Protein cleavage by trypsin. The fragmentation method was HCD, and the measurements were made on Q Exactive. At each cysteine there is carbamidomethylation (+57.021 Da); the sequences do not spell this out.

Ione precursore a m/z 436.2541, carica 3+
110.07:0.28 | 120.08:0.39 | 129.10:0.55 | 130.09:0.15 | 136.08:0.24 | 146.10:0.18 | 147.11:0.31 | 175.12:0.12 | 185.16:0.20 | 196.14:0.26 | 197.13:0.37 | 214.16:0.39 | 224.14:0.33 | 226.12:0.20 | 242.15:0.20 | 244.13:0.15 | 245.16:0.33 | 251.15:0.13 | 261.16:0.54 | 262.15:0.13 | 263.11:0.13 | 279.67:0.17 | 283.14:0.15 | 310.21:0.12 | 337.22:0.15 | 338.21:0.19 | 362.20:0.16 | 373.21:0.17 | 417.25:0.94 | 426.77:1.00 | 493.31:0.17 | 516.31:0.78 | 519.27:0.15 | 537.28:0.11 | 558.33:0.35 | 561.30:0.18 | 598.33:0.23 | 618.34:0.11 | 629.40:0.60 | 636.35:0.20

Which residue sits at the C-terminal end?
Lysine [K].

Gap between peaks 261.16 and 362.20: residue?
Here the gap is 101.04, a match for threonine (T) with its residue mass of 101.05.

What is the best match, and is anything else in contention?
HIQGTVLPVTNK
Conf.: 0.99

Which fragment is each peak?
[(129.10, "y(1)-18"), (261.16, "y(2)"), (558.33, "y(5)"), (147.11, "y(1)"), (110.07, "imm(H)"), (636.35, "b(6)"), (279.67, "y(5)^2"), (362.20, "y(3)"), (244.13, "y(2)-17"), (130.09, "y(1)-17"), (519.27, "b(5)-18"), (251.15, "b(2)"), (310.21, "internal-VLP"), (618.34, "b(6)-18"), (537.28, "b(5)")]